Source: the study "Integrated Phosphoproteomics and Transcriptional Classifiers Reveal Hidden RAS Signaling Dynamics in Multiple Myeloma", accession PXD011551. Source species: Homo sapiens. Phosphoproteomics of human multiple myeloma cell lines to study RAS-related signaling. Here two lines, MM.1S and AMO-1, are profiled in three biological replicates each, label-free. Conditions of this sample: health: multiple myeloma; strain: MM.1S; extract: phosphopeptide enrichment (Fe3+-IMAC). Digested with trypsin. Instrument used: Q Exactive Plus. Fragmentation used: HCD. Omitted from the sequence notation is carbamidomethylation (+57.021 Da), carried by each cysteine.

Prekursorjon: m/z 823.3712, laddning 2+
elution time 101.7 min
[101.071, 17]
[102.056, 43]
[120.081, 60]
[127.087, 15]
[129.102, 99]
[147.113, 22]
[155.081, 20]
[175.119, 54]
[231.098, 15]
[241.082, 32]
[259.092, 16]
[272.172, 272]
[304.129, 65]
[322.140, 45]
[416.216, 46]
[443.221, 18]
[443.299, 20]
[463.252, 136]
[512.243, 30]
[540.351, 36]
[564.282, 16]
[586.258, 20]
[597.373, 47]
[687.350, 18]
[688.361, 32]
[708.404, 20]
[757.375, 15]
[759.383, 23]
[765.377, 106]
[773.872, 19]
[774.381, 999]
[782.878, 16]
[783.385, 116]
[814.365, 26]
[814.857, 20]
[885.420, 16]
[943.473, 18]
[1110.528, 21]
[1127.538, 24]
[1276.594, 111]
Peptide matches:
  SSFVSDNSLNRS[Phospho]PR | 0.85
  SSFVSDNS[Phospho]LNRSPR | 0.05
The fragments leave the site open.
Modifications: phosphorylation on S12 | Molecular formula: C64H105N22O27P | Precursor error: +1.3 ppm | Explained intensity: 68% | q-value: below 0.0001 | Protein match: Ankyrin repeat domain-containing protein 12 (ANKRD12, Q6UB98) | Protein positions: 1178-1191 | Taxon: Homo sapiens | Order taken from the database: S1-F3, V4-D6, N7-S12
Marked peaks (first sequence):
120.081	immonium F
175.119	y_1
272.172	y_2
304.129	b_3-H2O
322.140	b_3
463.252	y_8-H3PO4++
512.243	y_8++
564.282	y_10-H3PO4++
687.350	y_12-H3PO4++
774.381	parent-H3PO4++
814.365	parent-H2O++
814.857	parent-NH3++
1127.538	y_10-H3PO4
1276.594	b_12-H3PO4